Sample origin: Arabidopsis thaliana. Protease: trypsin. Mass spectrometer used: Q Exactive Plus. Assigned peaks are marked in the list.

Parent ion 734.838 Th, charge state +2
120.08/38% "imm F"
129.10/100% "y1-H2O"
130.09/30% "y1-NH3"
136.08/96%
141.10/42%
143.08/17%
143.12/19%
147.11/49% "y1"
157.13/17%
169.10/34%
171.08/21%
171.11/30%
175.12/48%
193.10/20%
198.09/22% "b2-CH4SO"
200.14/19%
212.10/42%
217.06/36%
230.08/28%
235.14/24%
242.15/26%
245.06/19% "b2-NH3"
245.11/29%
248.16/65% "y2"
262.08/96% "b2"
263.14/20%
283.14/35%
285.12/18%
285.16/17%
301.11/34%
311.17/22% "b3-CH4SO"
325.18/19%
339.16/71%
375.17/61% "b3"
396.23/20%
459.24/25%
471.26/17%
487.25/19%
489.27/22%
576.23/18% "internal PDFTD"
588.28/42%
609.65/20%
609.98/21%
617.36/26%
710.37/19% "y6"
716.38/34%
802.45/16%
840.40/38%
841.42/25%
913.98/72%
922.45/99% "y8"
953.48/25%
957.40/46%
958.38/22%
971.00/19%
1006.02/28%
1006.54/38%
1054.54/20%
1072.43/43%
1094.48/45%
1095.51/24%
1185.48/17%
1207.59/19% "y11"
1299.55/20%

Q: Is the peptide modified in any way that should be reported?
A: Yes, it carries oxidation on M1.

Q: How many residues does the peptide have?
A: 13 residues.

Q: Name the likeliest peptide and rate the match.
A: M(ox)NLGDPDFTDVTK, 99%